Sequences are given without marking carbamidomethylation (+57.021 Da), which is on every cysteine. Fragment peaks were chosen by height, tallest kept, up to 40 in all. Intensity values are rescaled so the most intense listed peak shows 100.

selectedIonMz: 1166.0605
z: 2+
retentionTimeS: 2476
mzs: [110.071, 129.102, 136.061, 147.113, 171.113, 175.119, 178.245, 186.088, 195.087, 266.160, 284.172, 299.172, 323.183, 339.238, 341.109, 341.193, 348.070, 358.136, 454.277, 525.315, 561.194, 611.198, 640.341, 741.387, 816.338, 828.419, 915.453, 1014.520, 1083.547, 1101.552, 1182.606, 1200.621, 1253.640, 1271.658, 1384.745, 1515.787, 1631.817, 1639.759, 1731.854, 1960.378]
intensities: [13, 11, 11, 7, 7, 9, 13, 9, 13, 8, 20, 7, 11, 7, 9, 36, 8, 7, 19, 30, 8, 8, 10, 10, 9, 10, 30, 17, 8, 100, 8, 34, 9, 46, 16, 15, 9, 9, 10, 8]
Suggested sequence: LGQGDETDMLAVSVSSTDAIGHK - high
Mods: none
Mass error: +0.2 ppm
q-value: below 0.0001
Identified fragments: 1101.552: y_11, 1271.658: y_13, 341.193: y_3, 1200.621: y_12, 525.315: y_5, 915.453: y_9, 284.172: y_2, 454.277: y_4, 1014.520: y_10, 1384.745: y_14, 1515.787: y_15, 110.071: immonium H, 195.087: int GH, 323.183: y_3-18, 129.102: y_1-18, 1731.854: y_17, 640.341: y_6, 741.387: y_7, 828.419: y_8, 186.088: int GQ, 1253.640: y_13-18, 816.338: b_8, 1083.547: y_11-18, 266.160: y_2-18, 1182.606: y_12-18, 299.172: b_3, 358.136: int GQGD, 147.113: y_1, 171.113: b_2

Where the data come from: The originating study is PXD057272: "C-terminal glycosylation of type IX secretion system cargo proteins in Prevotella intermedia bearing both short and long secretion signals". The biological material was derived from Prevotella intermedia ATCC 25611 = DSM 20706. The study characterises C-terminal glycosylation and signal cleavage of type IX secretion system cargo proteins in Prevotella intermedia, which carry short or long C-terminal signal domains. Membrane and outer membrane vesicle fractions were partially deglycosylated, separated by SDS-PAGE into gel segments and analysed by LC-MS/MS; culture fluid proteins below 10 kDa were analysed to locate cleavage sites. Recorded for this sample: strain: ATCC 25611; medium: brain-heart infusion and tryptic soy broth with hemin, vitamin K and cysteine; time: 24 h growth. Proteins were digested with trypsin. Recorded on Orbitrap Fusion Lumos.